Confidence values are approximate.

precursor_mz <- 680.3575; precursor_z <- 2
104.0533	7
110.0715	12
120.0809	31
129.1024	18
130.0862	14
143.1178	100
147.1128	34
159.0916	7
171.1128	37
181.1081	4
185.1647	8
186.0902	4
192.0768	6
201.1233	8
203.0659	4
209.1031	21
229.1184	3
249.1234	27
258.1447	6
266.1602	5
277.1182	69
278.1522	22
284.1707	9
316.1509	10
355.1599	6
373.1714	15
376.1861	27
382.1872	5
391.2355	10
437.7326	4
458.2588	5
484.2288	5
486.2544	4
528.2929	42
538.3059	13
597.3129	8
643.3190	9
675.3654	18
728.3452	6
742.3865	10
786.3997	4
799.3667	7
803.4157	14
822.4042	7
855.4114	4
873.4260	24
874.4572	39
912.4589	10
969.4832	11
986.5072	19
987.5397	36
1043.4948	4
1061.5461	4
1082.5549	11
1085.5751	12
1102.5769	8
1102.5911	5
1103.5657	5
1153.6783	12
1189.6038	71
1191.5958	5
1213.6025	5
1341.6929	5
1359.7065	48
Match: GISDLAQHFLMK
Match probability: 99%
Not ruled out: none close
PTMs: none
Molecular formula: C61H98N16O17S
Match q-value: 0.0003
Observed mass: 1358.700 Da
Residues the ladder does not order: G1-I2
Identified fragments:
- y1, 147.1128
- y2, 278.1522
- y3, 391.2355
- y4, 538.3059
- y5, 675.3654
- y6, 803.4157
- y7, 874.4572
- y7^2, 437.7326
- y8, 987.5397
- y9, 1102.5769
- y10, 1189.6038
- b2, 171.1128
- b3, 258.1447
- b4, 373.1714
- b5, 486.2544
- b8, 822.4042
- b9, 969.4832
- b10, 1082.5549
- b11, 1213.6025
- y1-H2O, 129.1024
- y1-NH3, 130.0862
- y6-NH3, 786.3997
- b4-H2O, 355.1599
- a2, 143.1178
- a5, 458.2588
- precursor, 1359.7065
- internal IS, 201.1233
- internal SD, 203.0659
- internal DL, 229.1184
- internal ISD, 316.1509
- internal AQHF, 484.2288
- immonium M, 104.0533
- immonium H, 110.0715
- immonium F, 120.0809

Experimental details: organism=Nematostella vectensis. Enzyme used for proteolysis: trypsin. Instrument for these spectra: Q Exactive. The software merged each recognised isotope cluster into one peak at charge 1.